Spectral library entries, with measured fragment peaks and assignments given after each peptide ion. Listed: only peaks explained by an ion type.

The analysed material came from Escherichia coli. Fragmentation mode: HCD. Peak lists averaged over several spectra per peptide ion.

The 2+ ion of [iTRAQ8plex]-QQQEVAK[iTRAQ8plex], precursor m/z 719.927
433.270	999 (b1)
451.318	572 (y1)
305.211	519 (intact tag)
818.432	473 (b4)
522.356	367 (y2)
561.330	360 (b2)
917.497	316 (b5)
988.541	256 (b6)
689.391	217 (b3)
1006.575	209 (y6)
711.414	196 (precursor-17(2+))
621.423	156 (y3)
750.467	129 (y4)
801.404	118 (b4-17)
790.431	103 (a4)
101.072	90 (imm(Q))
Probability correct: 99%

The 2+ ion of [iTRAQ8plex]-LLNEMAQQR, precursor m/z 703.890
175.120	999 (y1)
418.297	777 (b1)
989.490	580 (y8)
305.211	392 (intact tag)
876.404	349 (y7)
101.072	238 (imm(Q))
102.056	228 (imm(E))
158.094	217 (y1-17)
633.318	196 (y5)
390.302	168 (a1)
286.153	151 (y2-17)
104.054	149 (imm(M))
774.471	147 (b4)
Probability correct: 99%